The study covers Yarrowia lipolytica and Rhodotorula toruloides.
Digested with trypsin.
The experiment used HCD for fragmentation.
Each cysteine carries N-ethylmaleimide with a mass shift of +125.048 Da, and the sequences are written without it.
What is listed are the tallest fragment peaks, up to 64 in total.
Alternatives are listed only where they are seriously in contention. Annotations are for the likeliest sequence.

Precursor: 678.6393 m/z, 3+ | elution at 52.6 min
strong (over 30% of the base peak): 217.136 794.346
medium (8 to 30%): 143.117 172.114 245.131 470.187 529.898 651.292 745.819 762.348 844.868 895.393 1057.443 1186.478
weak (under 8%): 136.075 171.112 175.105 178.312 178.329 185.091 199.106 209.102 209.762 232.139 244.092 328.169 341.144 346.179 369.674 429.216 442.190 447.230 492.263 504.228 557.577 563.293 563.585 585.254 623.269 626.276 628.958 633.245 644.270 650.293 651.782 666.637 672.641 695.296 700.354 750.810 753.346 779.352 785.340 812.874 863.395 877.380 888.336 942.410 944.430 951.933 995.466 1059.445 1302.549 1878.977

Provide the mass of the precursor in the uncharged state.
2032.896 Da. Working: subtract the proton mass 1.00728 from the m/z, then multiply by 3.

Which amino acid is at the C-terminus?
Arginine [R].

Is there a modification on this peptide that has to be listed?
Yes, this peptide has oxidation on M15.

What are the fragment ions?
794.346 -> y14²⁺, 217.136 -> a2, 895.393 -> y16²⁺, 762.348 -> y14-CH4SO²⁺, 844.868 -> y15²⁺, 245.131 -> b2, 745.819 -> y13²⁺, 695.296 -> y12²⁺, 429.216 -> b4-H2O, 672.641 -> precursor-H2O³⁺, 785.340 -> y14-H2O²⁺, 1059.445 -> y9, 346.179 -> b3, 328.169 -> b3-H2O, 563.585 -> y15³⁺, 812.874 -> y15-CH4SO²⁺, 232.139 -> y2, 199.106 -> int. TP, 651.782 -> y11²⁺, 209.102 -> int. HA, 700.354 -> y6, 951.933 -> y17²⁺, 1302.549 -> y11, 623.269 -> y10²⁺, 492.263 -> y4, 863.395 -> y16-CH4SO²⁺, 944.430 -> y8, 447.230 -> b4, 644.270 -> int. PTSGWD, 563.293 -> y5

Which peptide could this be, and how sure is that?
1. MLTTPTSGWDEDHAM[Oxidation]LGR, probability 99%
Probable second peptide in the scan: AVEDYQFTCR (2+, m/z 678.80): 171.112 -> b2, 651.292 -> y4, 779.352 -> y5, 942.410 -> y6, 1057.443 -> y7, 1186.478 -> y8